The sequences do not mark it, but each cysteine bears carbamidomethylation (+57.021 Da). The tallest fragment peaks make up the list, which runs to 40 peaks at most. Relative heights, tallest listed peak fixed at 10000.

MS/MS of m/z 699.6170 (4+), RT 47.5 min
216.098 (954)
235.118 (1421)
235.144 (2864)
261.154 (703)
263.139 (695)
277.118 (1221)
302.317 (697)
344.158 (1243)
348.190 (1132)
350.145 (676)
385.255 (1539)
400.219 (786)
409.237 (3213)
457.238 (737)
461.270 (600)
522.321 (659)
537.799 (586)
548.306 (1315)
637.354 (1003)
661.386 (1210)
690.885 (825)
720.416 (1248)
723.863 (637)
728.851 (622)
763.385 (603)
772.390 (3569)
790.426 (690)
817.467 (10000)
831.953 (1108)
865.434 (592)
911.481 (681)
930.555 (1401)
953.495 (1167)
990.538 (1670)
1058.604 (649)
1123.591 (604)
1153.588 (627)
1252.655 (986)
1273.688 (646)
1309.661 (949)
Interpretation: IAGSALNAYNSAFEISQQLPPTHPIR
How sure: probable
Chemical formula: C125H195N35O38
Error: -0.5 ppm
Intensity explained: 53%
Protein match: 14-3-3 protein (QR46_1908, A0A132NVK0)
Residues: 149-174
Taxon: Giardia duodenalis
Explained peaks:
- 216.098: internal SQ
- 235.118: internal HP
- 277.118: internal FE
- 344.158: internal SQQ
- 385.255: y3
- 400.219: b5
- 409.237: y7(2+)
- 457.238: internal ISQQ
- 522.321: y4
- 637.354: y11(2+)
- 720.416: y6
- 817.467: y7
- 831.953: y14(2+)
- 930.555: y8
- 1058.604: y9
- 1273.688: y11

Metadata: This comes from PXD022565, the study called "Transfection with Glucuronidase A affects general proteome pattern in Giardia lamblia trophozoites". Sample source (organism): Giardia duodenalis assemblage B. Recorded for this sample: strain: WBC6; material: trophozoites; genotype: wild type (untransfected); medium: modified TYI-S-33. The proteins were cleaved with trypsin. Fragmentation by HCD; spectra measured on Q Exactive HF.